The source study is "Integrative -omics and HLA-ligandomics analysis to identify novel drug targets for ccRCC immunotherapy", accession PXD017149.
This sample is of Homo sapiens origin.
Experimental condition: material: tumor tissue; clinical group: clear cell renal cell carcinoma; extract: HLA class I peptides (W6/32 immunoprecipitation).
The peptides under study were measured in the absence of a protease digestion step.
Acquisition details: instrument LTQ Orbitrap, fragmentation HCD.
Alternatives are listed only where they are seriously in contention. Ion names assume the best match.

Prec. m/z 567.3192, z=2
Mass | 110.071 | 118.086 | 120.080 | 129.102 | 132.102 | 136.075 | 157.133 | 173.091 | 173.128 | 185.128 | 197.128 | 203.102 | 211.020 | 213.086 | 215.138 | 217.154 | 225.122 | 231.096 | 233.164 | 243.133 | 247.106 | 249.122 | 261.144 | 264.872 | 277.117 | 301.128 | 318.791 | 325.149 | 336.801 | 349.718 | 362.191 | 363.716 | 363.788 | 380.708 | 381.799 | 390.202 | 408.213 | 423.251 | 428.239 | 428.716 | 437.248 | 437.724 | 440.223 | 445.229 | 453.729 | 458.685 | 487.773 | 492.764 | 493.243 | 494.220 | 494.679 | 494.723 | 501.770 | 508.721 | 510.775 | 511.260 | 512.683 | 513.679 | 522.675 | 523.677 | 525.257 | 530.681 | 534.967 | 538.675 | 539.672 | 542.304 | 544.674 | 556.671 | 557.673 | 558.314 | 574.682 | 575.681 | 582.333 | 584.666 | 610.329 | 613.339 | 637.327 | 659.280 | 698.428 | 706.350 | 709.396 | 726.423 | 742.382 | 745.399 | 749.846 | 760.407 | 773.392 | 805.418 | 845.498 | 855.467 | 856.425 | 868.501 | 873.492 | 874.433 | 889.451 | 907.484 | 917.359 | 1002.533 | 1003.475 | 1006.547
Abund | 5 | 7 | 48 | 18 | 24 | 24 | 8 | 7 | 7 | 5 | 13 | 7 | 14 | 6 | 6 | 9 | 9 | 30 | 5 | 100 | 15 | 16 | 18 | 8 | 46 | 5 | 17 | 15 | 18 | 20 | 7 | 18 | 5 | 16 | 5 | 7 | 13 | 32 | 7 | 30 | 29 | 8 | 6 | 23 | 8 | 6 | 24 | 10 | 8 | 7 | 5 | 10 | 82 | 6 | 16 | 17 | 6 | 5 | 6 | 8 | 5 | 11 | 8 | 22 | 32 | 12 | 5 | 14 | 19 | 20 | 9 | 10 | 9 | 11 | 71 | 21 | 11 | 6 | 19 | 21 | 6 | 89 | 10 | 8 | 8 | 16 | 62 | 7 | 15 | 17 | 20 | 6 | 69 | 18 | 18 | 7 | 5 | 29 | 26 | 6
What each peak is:
120.080 immonium F
132.102 y1
243.133 y2-H2O
261.144 y2
363.716 b6²⁺
390.202 y3-H2O
408.213 y3
437.248 b7²⁺
492.764 b8-H2O²⁺
501.770 b8²⁺
542.304 b4
558.314 precursor-H2O²⁺
613.339 b5
698.428 a6
709.396 b6-NH3
726.423 b6
845.498 a7
873.492 b7
1002.533 b8
Match: KRQEAIFEL, 99%
Modified residues: none; Formula: C51H84N14O15; Precursor error: -0.2 ppm; Intensity explained: 36%; Bond coverage: 5 of 8